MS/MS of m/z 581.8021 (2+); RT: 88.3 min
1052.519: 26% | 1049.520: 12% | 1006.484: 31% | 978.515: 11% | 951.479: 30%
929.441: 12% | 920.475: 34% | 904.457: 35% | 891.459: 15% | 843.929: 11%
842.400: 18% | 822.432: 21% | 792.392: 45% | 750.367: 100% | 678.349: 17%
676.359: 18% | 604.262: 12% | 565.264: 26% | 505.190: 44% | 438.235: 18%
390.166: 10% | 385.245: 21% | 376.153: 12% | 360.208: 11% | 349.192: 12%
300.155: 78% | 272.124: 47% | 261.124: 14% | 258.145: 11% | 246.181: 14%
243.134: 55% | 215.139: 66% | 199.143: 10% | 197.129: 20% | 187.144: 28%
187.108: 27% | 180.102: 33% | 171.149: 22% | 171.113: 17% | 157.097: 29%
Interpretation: IEGIPYEDVK (confidence 99%)
Modified residues: none | Calculated monoisotopic mass: 1161.5918 Da | Error: -1.8 ppm | Explained intensity: 40% | Bonds covered: 5 of 9 | Organism: Aquifex aeolicus | Order not shown by the fragments: P5-D8, V9-K10
Identified fragments:
- 215.139: a2+
- 243.134: b2+
- 246.181: y2+
- 300.155: b3+
- 390.166: int PYE
- 505.190: int PYED
- 604.262: int PYEDV
- 750.367: y6+
- 920.475: y8+
- 1049.520: y9+

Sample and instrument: The sample originates from Aquifex aeolicus. Protease: trypsin. Run on Q Exactive, fragmented with HCD.